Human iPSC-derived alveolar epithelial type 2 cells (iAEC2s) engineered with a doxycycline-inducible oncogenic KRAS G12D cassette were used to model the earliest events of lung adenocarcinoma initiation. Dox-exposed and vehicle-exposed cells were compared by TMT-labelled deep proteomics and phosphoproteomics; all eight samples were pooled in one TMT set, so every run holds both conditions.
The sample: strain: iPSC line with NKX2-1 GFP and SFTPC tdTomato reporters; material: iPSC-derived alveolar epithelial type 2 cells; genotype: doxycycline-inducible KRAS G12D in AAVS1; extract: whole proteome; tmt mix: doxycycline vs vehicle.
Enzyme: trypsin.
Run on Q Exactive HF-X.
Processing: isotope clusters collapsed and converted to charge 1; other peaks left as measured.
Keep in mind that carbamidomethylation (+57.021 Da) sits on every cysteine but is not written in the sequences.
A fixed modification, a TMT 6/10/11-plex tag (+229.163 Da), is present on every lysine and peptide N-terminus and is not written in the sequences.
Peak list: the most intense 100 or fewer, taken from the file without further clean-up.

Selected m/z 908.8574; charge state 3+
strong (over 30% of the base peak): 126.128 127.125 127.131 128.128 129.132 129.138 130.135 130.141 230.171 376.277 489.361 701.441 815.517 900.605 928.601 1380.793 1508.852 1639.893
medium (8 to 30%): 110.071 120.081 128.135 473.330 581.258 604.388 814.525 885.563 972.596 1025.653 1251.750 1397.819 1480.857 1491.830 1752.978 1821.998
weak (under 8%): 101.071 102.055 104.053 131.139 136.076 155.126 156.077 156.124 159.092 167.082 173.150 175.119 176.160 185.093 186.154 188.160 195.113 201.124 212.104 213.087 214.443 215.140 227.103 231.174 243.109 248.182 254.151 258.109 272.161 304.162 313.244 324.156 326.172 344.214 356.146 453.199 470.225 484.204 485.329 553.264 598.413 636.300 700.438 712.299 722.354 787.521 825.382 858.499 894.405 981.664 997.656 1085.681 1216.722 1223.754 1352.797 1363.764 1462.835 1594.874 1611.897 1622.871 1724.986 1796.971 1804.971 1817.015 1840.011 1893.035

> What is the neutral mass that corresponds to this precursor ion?
2723.550 Da, where the mass equals 3 times (m/z − 1.00728).

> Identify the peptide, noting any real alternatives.
NKNLPPEEQMISALPDIK (secure, 99%)

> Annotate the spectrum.
y1+ 376.277
y2+ 489.361
y3+ 604.388
y4+ 701.441
y5+ 814.525
y6+ 885.563
y7+ 972.596
y8+ 1085.681
y9+ 1216.722
y14+ 1796.971
b1+ 344.214
b3+ 815.517
b4+ 928.601
b5+ 1025.653
b7+ 1251.750
b8+ 1380.793
b9+ 1508.852
b10+ 1639.893
b11+ 1752.978
b12+ 1840.011
b8-NH3+ 1363.764
b9-NH3+ 1491.830
b10-NH3+ 1622.871
b12-H2O+ 1821.998
b13-H2O+ 1893.035
a3+ 787.521
a4+ 900.605
a5+ 997.656
a7+ 1223.754
a8+ 1352.797
a9+ 1480.857
a10+ 1611.897
a11+ 1724.986
internal PD-CO 185.093
internal PP 195.113
internal IS 201.124
internal PD 213.087
internal PE 227.103
internal ISA-H2O 254.151
internal EQ 258.109
internal ISA 272.161
internal PPE 324.156
internal LPD 326.172
internal PEE 356.146
internal PPEE 453.199
internal PEEQ 484.204
internal PPEEQ 581.258
internal PPEEQM 712.299
imm. Q 101.071
imm. E 102.055
imm. M 104.053
cleaved tag 230.171
reporter 126.128
reporter 127.125
reporter 127.131
reporter 128.128
reporter 128.135
reporter 129.132
reporter 129.138
reporter 130.135
reporter 130.141
reporter 131.139
cleaved tag 13C 231.174

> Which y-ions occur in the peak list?
y1, y2, y3, y4, y5, y6, y7, y8, y9 and y14.